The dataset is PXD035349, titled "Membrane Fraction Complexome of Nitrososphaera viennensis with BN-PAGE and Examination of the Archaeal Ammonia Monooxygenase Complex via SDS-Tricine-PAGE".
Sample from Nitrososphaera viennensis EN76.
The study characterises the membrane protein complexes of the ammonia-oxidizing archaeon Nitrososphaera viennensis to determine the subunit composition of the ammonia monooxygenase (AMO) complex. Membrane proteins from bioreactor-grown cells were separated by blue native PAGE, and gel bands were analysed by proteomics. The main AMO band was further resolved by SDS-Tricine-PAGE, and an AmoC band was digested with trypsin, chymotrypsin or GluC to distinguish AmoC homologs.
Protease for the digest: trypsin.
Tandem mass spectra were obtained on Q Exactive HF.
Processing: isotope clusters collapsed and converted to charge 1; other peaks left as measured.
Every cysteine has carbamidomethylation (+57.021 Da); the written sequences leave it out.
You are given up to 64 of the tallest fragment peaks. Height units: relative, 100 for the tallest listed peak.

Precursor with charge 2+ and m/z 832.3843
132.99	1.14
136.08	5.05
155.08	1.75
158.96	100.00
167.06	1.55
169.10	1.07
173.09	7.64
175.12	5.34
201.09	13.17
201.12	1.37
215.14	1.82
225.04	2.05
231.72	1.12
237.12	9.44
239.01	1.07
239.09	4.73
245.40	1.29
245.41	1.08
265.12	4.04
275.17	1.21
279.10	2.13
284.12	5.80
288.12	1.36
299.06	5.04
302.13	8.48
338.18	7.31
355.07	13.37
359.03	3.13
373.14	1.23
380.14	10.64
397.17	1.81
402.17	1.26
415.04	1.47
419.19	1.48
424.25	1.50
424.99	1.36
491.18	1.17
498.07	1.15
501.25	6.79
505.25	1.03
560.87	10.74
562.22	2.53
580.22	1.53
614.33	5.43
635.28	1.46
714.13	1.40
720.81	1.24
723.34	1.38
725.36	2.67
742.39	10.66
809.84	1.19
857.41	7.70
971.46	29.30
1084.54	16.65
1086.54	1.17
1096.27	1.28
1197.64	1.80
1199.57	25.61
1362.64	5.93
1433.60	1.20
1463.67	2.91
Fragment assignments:
175.12  y1
338.18  y2
501.25  y3
614.33  y4
742.39  y5
857.41  y6
971.46  y7
1084.54  y8
1199.57  y9
1362.64  y10
1463.67  y11
201.09  b2
302.13  b3
580.22  b5
725.36  y5-17
723.34  y11-18^2
284.12  b3-18
562.22  b5-18
173.09  a2
237.12  TY-28 internal
265.12  TY internal
279.10  YD internal
380.14  TYD internal
136.08  imm(Y)
Leading candidate: AETYDINDQLYYR
Confidence: firm
Elemental formula: C74H106N18O26
Precursor error: +0.9 ppm
Matched intensity: 53%
Source protein: DUF3108 domain-containing protein (NVIE_027780, A0A060HPJ0)
Protein positions: 211-223
Order not shown by the fragments: A1-E2